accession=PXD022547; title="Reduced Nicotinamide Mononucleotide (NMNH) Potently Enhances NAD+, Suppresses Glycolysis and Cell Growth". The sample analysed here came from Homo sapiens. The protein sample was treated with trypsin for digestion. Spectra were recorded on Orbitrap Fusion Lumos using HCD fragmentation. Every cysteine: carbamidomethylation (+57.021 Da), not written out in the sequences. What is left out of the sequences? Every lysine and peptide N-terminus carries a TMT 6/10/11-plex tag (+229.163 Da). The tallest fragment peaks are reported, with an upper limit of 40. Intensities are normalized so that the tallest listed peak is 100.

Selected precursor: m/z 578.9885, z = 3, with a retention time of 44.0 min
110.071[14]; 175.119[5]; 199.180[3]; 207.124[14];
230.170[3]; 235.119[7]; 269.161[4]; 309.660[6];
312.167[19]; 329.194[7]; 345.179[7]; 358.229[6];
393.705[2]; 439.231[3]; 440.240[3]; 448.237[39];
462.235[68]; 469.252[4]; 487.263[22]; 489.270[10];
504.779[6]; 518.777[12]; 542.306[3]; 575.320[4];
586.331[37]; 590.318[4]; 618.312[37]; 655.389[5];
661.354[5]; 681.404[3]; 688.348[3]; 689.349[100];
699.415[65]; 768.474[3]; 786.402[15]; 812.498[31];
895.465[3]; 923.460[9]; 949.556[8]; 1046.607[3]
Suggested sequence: QMEAPHIIVGTPGR 0.99
Calculated mass: 1733.9450 Da; Precursor mass error: -0.7 ppm; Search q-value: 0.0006; Source protein: Eukaryotic initiation factor 4A-I (EIF4A1, P60842); Residues: 148-161; Species: Homo sapiens; Precursor neutral mass: 1733.944 Da; Cleavage: one end was not made by the enzyme; Residues whose order the peaks leave open: G10-T11, P12-G13
Fragment matches: y(1) at 175.119, y(3) at 329.194, y(5) at 487.263, y(6) at 586.331, y(7) at 699.415, y(8) at 812.498, y(9) at 949.556, y(10) at 1046.607, b(1) at 358.229, b(2) at 489.270, b(3) at 618.312, b(4) at 689.349, b(5) at 786.402, b(6) at 923.460, b(6)^2 at 462.235, b(7)^2 at 518.777, b(8)^2 at 575.320, y(3)-17 at 312.167, y(5)-18 at 469.252, y(7)-18 at 681.404, a(3) at 590.318, a(4) at 661.354, a(6) at 895.465, internal-PH-28 at 207.124, internal-PH at 235.119, immonium H at 110.071, whole tag at 230.170